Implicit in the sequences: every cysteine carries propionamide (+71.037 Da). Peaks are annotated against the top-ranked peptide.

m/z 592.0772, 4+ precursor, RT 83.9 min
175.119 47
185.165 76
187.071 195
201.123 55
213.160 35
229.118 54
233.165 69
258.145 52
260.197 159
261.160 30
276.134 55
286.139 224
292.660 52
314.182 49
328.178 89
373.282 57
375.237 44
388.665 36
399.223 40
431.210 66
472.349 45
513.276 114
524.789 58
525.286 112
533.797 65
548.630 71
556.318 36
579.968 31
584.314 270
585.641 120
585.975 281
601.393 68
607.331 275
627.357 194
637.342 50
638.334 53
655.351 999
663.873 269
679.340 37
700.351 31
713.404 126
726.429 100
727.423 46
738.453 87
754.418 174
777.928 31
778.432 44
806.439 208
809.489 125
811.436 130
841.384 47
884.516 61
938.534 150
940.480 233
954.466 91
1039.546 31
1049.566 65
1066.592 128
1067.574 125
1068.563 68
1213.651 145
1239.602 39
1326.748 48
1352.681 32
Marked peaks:
260.197 → y2
373.282 → y3
472.349 → y4
601.393 → y5
738.453 → y6
809.489 → y7
938.534 → y8
1066.592 → y9
533.797 → y9^2
1213.651 → y10
607.331 → y10^2
1326.748 → y11
663.873 → y11^2
713.404 → y12^2
777.928 → y13^2
806.439 → y14^2
513.276 → b4
584.314 → b5
292.660 → b5^2
655.351 → b6
328.178 → b6^2
754.418 → b7
811.436 → b8
940.480 → b9
1039.546 → b10
1049.566 → y9-NH3
524.789 → y9-H2O^2
525.286 → y9-NH3^2
637.342 → b6-H2O
638.334 → b6-NH3
556.318 → a5
627.357 → a6
726.429 → a7
185.165 → VL-CO internal
187.071 → GE internal
201.123 → VE-CO internal
213.160 → VL internal
229.118 → VE internal
233.165 → LF-CO internal
261.160 → LF internal
276.134 → FQ internal
286.139 → VGE internal
399.223 → GEVL internal
778.432 → y13^2 M+1
Rank 1: QRVEAAVGEVLFQEAHEVILK, 0.85; else RQVEAAVGEVLFQEAHEVILK, 0.15
PTMs: none
Elemental formula: C106H173N29O32
Matched intensity: 80%
Bonds covered: 16 of 20
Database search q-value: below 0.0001
Measured neutral mass: 2364.280 Da

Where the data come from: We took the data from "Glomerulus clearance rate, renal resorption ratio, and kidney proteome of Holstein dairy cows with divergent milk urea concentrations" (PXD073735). Sample: Bos taurus. Conditions of this sample: strain: German Holstein; material: kidney cortex and medulla; medium: total mixed ration, 15% crude protein. Digestion was done with trypsin. Instrument | Q Exactive HF.